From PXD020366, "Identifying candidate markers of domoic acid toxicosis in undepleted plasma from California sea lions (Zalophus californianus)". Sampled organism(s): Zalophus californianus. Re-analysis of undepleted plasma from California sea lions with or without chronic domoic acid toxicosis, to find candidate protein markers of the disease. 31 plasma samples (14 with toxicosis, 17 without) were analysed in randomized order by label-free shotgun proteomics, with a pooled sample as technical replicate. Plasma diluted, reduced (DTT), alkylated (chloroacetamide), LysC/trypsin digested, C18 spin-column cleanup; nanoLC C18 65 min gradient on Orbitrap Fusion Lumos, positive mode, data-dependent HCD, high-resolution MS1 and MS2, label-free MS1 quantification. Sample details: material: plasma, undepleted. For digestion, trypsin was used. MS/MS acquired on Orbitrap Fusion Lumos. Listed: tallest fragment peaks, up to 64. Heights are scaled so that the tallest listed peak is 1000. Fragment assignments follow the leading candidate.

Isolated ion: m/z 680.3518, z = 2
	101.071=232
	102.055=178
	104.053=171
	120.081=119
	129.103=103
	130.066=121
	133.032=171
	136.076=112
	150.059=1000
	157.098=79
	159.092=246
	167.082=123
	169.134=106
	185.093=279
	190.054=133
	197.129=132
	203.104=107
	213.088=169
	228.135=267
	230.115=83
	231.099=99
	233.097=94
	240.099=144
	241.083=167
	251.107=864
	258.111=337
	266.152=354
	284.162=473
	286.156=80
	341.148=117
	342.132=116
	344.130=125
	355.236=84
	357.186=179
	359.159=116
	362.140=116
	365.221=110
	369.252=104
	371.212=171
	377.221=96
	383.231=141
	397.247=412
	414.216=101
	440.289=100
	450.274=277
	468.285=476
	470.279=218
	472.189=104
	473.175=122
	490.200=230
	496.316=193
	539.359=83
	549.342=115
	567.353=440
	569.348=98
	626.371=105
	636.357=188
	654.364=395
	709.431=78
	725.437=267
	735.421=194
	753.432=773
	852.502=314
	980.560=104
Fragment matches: 150.06 is y1, 251.11 is y2, 197.13 is b2, 284.16 is b3, 383.23 is b4, 496.32 is b5, 567.35 is b6, 753.43 is b7, 852.50 is b8, 980.56 is b9, 233.10 is y2-H2O, 362.14 is y3-H2O, 490.20 is y4-H2O, 266.15 is b3-H2O, 365.22 is b4-H2O, 549.34 is b6-H2O, 735.42 is b7-H2O, 169.13 is a2, 355.24 is a4, 539.36 is a6, 725.44 is a7, 157.10 is internal PS-CO, 167.08 is internal PS-H2O, 185.09 is internal PS, 203.10 is internal ET-CO, 213.09 is internal ET-H2O, 228.14 is internal VQ, 230.12 is internal QE-CO, 231.10 is internal ET, 240.10 is internal QE-H2O, 258.11 is internal QE, 286.16 is internal WV, 341.15 is internal QET-H2O, 359.16 is internal QET, 371.21 is internal LAW, 397.25 is internal PSVL, 414.22 is internal WVQ, 468.29 is internal PSVLA, 470.28 is internal VLAW, 654.36 is internal PSVLAW, 101.07 is imm Q, 102.06 is imm E, 104.05 is imm M, 159.09 is imm W
Peptide call: VPSVLAWVQETM
Confidence: high, 99%
Modified residues: none | Monoisotopic mass: 1358.6904 Da | Error: -1.0 ppm | Backbone bonds with an ion: 10 of 11 | Measured neutral mass: 1358.689 Da